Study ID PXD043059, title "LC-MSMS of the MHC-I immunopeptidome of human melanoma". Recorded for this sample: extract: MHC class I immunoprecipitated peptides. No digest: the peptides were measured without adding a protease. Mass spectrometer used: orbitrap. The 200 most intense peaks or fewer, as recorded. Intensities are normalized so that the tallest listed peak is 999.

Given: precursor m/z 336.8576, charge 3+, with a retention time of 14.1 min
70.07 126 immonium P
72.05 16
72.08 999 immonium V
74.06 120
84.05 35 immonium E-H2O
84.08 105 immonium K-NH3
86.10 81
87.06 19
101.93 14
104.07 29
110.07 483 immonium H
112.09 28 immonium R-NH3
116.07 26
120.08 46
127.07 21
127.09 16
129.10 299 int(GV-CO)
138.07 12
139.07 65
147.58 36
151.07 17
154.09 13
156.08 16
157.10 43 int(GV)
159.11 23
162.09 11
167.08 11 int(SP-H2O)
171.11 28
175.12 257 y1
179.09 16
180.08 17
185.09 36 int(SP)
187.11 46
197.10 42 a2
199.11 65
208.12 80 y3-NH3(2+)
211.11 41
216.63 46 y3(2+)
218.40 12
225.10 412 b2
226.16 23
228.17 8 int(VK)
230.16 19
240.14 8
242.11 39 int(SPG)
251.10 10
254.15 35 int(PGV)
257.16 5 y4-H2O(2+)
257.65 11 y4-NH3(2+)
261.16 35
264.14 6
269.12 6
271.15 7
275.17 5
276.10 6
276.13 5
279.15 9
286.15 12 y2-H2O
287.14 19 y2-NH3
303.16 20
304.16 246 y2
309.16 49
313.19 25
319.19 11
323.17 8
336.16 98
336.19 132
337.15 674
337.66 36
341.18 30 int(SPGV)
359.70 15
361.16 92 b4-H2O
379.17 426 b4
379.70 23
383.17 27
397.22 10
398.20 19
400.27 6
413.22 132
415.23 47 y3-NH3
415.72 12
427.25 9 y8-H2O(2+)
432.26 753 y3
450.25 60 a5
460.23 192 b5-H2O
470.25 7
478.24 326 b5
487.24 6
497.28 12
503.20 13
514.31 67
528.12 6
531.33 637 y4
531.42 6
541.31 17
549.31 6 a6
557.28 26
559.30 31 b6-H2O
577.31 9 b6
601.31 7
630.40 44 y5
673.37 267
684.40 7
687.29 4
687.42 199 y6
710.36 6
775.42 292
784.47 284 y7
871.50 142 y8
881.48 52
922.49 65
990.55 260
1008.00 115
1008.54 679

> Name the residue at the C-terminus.
Arginine (R)

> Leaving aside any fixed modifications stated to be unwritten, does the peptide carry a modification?
None to report.

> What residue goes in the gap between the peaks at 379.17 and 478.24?
For a gap of 99.07, the match is valine (V), with residue mass 99.07.

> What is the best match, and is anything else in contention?
HSPGVVKER
P(correct): 0.99
Could also be: none found

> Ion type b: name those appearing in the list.
b2, b4, b5 and b6.

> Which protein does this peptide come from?
Protein phosphatase Slingshot homolog 2 (SSH2, Q76I76), residues 1226 to 1234.

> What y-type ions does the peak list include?
y1, y2, y3, y4, y5, y6, y7 and y8.